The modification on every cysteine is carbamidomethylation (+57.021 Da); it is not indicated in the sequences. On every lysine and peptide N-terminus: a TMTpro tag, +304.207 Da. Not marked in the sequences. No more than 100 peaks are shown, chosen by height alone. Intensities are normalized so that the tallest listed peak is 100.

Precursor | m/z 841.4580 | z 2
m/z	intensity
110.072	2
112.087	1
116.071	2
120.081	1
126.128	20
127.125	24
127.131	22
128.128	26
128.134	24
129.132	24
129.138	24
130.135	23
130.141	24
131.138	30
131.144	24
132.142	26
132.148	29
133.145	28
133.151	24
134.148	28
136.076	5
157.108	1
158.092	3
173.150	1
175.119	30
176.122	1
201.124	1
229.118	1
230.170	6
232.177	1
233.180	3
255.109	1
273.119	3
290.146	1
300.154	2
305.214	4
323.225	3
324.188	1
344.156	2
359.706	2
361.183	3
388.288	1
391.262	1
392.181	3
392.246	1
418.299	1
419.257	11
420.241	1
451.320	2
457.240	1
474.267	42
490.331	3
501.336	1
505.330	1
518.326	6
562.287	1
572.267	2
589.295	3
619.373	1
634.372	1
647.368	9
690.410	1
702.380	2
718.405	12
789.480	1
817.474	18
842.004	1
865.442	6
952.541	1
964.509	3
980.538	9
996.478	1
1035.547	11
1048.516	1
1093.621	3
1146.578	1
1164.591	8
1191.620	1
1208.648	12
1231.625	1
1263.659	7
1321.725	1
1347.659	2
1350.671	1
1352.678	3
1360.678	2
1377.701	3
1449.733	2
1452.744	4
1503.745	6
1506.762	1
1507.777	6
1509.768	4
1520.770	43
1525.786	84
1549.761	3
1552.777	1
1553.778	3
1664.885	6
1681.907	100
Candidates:
  NVEAVYIDIADR | 99%
PTMs: only the fixed ones
Molecular formula: C68[13C]7H121N17[15N]2O24
Calculated mass: 1680.9007 Da
Error: +0.4 ppm
Intensity explained: 78%
Backbone bonds with an ion: 11 of 11
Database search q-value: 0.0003
Precursor neutral mass: 1680.901 Da
Peak identities:
imm R-NH3: 112.087
reporter ion: 126.128
reporter ion: 127.125
reporter ion: 127.131
reporter ion: 128.128
reporter ion: 128.134
reporter ion: 129.132
reporter ion: 129.138
reporter ion: 130.135
reporter ion: 130.141
reporter ion: 131.138
reporter ion: 131.144
reporter ion: 132.142
reporter ion: 132.148
reporter ion: 133.145
reporter ion: 133.151
reporter ion: 134.148
imm Y: 136.076
y1-H2O: 157.108
y1-NH3: 158.092
y1: 175.119
y1 isotope: 176.122
VE-CO internal: 201.124
VE internal: 229.118
y2-NH3: 273.119
y2: 290.146
VEA internal: 300.154
intact tag: 305.214
y3-NH3: 344.156
y3: 361.183
a1: 391.262
YID internal: 392.181
b1: 419.257
y4-NH3: 457.240
y4: 474.267
a2: 490.331
b2: 518.326
y5-NH3: 572.267
y5: 589.295
a3: 619.373
b3: 647.368
a4: 690.410
y6: 702.380
b4: 718.405
a5: 789.480
b5: 817.474
y7: 865.442
a6: 952.541
y8: 964.509
b6: 980.538
y9: 1035.547
b7: 1093.621
y10-H2O: 1146.578
y10: 1164.591
b8-NH3: 1191.620
b8: 1208.648
y11: 1263.659
b9: 1321.725
precursor: 1681.907

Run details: This one is from Python bivittatus. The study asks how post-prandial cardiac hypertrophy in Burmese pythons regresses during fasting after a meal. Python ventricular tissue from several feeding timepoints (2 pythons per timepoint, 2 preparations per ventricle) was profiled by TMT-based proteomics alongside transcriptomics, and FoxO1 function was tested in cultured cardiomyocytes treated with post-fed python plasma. Recorded for this sample: material: heart ventricle tissue; mixed: pooled feeding timepoints (TMT multiplex). Peptides were generated by digestion with trypsin. Note that the instrument was Q Exactive HF-X. Fragment m/z values are singly charged equivalents where a charge could be assigned, and as recorded otherwise.